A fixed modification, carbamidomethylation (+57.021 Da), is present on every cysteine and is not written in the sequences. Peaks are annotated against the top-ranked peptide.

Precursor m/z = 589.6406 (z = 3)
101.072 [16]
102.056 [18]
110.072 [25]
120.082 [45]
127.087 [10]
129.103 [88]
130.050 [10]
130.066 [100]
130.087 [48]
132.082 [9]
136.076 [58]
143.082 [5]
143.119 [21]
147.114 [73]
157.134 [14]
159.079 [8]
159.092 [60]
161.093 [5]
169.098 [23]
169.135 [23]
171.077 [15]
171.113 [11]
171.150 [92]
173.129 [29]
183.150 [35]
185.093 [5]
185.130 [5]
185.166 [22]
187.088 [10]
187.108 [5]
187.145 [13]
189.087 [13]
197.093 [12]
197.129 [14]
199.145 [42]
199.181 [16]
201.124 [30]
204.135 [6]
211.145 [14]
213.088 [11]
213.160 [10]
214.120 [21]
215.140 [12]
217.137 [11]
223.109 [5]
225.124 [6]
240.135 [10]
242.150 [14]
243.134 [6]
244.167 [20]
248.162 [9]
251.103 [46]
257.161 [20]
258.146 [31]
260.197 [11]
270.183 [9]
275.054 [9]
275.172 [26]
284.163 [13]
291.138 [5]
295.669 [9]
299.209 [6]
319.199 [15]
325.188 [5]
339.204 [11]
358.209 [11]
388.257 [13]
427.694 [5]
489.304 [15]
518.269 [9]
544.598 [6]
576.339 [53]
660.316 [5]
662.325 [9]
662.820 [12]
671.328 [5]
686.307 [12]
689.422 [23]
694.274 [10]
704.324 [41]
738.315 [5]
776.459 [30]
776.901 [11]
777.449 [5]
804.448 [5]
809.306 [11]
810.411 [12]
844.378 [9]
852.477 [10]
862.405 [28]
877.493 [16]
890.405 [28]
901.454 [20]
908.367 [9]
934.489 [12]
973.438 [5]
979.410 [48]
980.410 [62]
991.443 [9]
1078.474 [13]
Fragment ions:
101.07	Imm-Q
102.06	a1+
129.10	y1-H2O+
130.05	b1+
130.09	y1-NH3+
147.11	y1+
159.09	Imm-W
213.09	b2-H2O+
257.16	y2-H2O+
258.15	y2-NH3+
275.17	y2+
388.26	y3+
489.30	y4+
576.34	y5+
686.31	b6-H2O+
689.42	y6+
704.32	b6+
776.46	y7+
862.41	a7+
877.49	y8+
890.41	b7+
973.44	b8-H2O+
991.44	b8+
1078.47	b9+
Peptide: [Acetyl]-STERTSWTSLSTIQK, confident, 99%
PTMs: acetylation on the N-terminus
Elemental formula: C75H123N21O28
Share of listed intensity explained: 35%
Order taken from the database: T2-S6

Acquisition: The sample analysed here came from Homo sapiens. Conditions of this sample: method: Q Exactive, LC-MS/MS. For digestion, trypsin was used. Fragmentation was carried out by HCD.